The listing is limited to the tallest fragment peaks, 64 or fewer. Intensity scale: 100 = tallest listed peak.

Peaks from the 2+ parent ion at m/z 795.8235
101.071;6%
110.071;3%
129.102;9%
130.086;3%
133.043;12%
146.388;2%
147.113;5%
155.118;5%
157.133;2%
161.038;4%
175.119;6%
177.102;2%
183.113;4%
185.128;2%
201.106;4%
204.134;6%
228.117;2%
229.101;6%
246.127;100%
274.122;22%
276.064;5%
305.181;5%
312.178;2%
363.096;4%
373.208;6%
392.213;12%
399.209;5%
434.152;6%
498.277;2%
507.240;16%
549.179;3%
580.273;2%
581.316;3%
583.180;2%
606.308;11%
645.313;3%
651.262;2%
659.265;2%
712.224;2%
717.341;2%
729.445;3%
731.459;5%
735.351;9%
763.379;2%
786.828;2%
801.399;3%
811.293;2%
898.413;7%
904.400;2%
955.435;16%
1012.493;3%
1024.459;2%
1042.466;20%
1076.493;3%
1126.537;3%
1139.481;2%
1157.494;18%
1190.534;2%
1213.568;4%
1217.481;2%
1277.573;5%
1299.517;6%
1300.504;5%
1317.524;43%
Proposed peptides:
  C(+57.02)IC(+57.02)N(+0.98)SGYEVDSTGK - secure
Modifications: carbamidomethylation on C1, carbamidomethylation on C3 and deamidation on N4
Chemical formula: C63H99N17O27S2
Calculated mass: 1589.6338 Da
Bonds covered: 12 of 13
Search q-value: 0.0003
Protein match: Fibrillin-1 (FBN1, P35555)
Protein's organism: Homo sapiens
Residues whose order the peaks leave open: C1-I2
What each peak is:
129.102,y1-H2O
130.086,y1-NH3
133.043,a1
147.113,y1
204.134,y2
246.127,a2
274.122,b2
276.064,int C(+57.02)N(+0.98)
305.181,y3
363.096,int C(+57.02)N(+0.98)S
392.213,y4
434.152,b3
507.240,y5
549.179,b4
606.308,y6
659.265,y12(2+)
717.341,y7-H2O
735.351,y7
898.413,y8
955.435,y9
1024.459,y10-H2O
1042.466,y10
1139.481,y11-H2O
1157.494,y11
1299.517,y12-H2O
1300.504,y12-NH3
1317.524,y12

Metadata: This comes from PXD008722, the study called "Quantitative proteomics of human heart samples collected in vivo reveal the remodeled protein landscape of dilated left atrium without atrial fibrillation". Source organism: Homo sapiens. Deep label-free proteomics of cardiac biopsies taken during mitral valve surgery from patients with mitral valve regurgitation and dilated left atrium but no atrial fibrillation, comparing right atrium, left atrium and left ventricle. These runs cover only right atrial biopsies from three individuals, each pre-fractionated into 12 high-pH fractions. Recorded for this sample: material: right atrium biopsy; clinical group: mitral valve regurgitation; fraction: 11. Protein digestion was performed with trypsin. Mass spectrometer Q Exactive, fragmentation HCD.